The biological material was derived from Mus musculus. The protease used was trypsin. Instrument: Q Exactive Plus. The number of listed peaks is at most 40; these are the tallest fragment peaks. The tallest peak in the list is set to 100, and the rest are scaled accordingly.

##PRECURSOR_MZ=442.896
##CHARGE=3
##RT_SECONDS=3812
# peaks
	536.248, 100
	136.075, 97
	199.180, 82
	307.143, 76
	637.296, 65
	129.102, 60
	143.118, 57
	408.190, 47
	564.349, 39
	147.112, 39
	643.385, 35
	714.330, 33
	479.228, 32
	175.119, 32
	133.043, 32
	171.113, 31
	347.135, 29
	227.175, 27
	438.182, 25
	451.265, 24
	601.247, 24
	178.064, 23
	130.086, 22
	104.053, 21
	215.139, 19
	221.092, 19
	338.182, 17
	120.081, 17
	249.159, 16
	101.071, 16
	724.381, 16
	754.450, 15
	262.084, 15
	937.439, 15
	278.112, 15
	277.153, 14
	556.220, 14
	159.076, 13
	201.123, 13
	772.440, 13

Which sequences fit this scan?
IIYGGSVTGATC(cam)K [firm]

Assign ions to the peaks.
536.248 -> y5 | 136.075 -> immonium Y | 199.180 -> a2 | 307.143 -> y2 | 637.296 -> y6 | 129.102 -> y1-H2O | 408.190 -> y3 | 147.112 -> y1 | 479.228 -> y4 | 133.043 -> immonium C(cam) | 227.175 -> b2 | 130.086 -> y1-NH3 | 221.092 -> YG internal | 249.159 -> IY-CO internal | 262.084 -> TC(cam) internal | 937.439 -> y10 | 278.112 -> YGG internal | 277.153 -> IY internal | 159.076 -> TG internal | 201.123 -> VT internal

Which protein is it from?
Triosephosphate isomerase (Tpi1, P17751), residues 207 to 219.